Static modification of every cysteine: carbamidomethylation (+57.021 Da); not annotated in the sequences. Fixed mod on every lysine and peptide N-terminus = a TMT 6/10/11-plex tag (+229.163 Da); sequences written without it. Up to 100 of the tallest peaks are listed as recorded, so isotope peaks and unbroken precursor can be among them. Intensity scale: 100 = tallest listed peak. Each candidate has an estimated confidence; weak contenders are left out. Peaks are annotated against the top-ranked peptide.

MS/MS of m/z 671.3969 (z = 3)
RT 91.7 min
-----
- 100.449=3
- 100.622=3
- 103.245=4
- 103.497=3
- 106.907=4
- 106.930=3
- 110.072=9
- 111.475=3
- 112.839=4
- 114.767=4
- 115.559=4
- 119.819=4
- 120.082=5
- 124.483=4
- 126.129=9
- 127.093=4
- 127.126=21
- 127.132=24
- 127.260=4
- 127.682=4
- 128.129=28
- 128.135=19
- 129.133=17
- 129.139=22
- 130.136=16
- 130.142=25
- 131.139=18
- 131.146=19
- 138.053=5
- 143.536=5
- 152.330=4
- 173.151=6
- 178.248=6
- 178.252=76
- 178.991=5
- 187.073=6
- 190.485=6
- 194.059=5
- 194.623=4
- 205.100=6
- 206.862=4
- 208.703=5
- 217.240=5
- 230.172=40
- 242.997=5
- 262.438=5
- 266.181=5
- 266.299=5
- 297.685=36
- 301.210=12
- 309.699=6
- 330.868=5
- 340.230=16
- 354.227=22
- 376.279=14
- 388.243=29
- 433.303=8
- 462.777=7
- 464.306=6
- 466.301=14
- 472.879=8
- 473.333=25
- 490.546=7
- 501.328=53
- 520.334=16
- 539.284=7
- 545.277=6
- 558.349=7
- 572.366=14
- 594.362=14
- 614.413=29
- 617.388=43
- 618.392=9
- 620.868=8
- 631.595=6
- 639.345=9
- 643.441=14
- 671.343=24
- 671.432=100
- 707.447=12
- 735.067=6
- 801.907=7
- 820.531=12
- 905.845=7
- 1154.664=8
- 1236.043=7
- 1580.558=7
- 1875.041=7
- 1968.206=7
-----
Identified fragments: y1 376.279; y2 433.303; y3 520.334; y4 617.388; b2 466.301; b3 594.362; b3++ 297.685; b4 707.447; b4++ 354.227; b5 820.531; imm H 110.072; imm F 120.082; tag ion 230.172; reporter 126.129; reporter 127.126; reporter 127.132; reporter 128.129; reporter 128.135; reporter 129.133; reporter 129.139; reporter 130.136; reporter 130.142; reporter 131.139; reporter 131.146; y4 M+1 618.392
Candidate: VHQIIFGELEPSGK (0.99)
Modified residues: only the fixed ones
Chemical formula: C87[13C]8H152N20[15N]2O25
Mass error: +9.0 ppm
Share of listed intensity explained: 41%
Backbone bonds with an ion: 8 of 13
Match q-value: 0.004
Species: Desulfitobacterium hafniense
Order not fixed by the main ion series: V1-H2, F6-E10

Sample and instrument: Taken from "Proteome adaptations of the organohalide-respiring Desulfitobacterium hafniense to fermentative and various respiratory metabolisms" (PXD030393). Organism(s): Desulfitobacterium hafniense DCB-2. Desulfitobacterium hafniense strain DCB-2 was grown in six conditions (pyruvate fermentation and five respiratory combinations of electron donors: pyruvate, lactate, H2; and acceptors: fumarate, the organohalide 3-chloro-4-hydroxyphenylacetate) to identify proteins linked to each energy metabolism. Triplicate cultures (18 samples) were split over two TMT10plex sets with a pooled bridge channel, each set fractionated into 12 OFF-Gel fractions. Sample conditions: strain: DCB-2; material: cells; extract: OFF-Gel peptide fraction; fraction: 04. Digestion protease: trypsin. The mass spectrometer used was Orbitrap Fusion Lumos, with HCD as the fragmentation method.